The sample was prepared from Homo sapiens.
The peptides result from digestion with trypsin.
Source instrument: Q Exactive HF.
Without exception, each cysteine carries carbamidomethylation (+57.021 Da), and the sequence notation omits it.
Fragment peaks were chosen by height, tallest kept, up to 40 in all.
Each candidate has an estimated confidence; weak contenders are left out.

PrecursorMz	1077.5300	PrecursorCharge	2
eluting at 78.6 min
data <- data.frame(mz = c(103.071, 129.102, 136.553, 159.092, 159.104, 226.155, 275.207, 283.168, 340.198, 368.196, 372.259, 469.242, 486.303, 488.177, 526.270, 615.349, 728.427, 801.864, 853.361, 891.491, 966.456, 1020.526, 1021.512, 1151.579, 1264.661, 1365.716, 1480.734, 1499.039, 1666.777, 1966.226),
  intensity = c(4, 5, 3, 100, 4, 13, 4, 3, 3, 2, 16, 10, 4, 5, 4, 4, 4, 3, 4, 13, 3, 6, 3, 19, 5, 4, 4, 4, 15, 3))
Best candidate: GITW[Oxidation]GEETLMEYLENPKK (95%) / GITWGEETLM[Oxidation]EYLENPKK (5%)
Elemental formula: C96H148N22O32S
Calculated mass: 2153.0351 Da
Protein: Cytochrome c (CYCS, P62894)
Organism: Bos taurus
Assigned peaks (best match):
275.207	y2
372.259	y3
486.303	y4
615.349	y5
728.427	y6
891.491	y7
1020.526	y8
1151.579	y9
1264.661	y10
1365.716	y11
129.102	y1-H2O
226.155	internal PK
340.198	internal NPK
469.242	internal ENPK
159.092	imm W